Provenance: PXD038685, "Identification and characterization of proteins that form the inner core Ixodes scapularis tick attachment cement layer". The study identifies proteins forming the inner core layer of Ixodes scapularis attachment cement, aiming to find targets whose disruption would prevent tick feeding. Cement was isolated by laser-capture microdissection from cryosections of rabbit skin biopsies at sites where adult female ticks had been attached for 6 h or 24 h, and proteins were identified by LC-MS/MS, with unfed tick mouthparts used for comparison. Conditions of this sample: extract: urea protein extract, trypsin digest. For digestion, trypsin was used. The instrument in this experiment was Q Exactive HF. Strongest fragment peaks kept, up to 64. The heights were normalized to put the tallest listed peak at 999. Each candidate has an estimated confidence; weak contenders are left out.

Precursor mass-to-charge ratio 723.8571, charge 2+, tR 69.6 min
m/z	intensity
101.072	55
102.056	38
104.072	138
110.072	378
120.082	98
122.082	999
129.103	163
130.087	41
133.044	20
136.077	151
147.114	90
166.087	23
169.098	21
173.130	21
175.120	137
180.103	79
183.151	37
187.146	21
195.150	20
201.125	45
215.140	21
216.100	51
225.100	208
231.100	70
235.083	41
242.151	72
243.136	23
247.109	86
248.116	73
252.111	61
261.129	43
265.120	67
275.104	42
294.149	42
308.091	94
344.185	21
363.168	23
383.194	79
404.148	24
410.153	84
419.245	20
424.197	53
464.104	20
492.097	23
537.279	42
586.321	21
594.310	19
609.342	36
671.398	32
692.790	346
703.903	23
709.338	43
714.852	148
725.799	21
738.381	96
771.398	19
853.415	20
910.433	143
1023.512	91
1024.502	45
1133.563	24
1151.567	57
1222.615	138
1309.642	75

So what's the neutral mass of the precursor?
Evaluating 2 × (m/z − 1.00728) gives 1445.700 Da.

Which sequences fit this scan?
1. HSAQIGDESFSIR (secure, 99%)

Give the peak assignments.
- 101.072: immonium Q
- 102.056: immonium E
- 110.072: immonium H
- 120.082: immonium F
- 175.120: y(1)
- 225.100: b(2)
- 424.197: b(4)
- 537.279: b(5)
- 594.310: b(6)
- 609.342: y(5)
- 709.338: b(7)
- 714.852: precursor-H2O++
- 738.381: y(6)
- 853.415: y(7)
- 910.433: y(8)
- 1023.512: y(9)
- 1133.563: y(10)-H2O
- 1151.567: y(10)
- 1222.615: y(11)
- 1309.642: y(12)

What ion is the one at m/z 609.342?
What appears at m/z 609.342 is y(5), namely the last 5 residues (SFSIR), charge 1+.

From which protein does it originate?
Putative vitellogenin-1 (A0A4D5RGV6, Ixodes scapularis), residues 1111 to 1123; number of other genes with the same peptide: 1.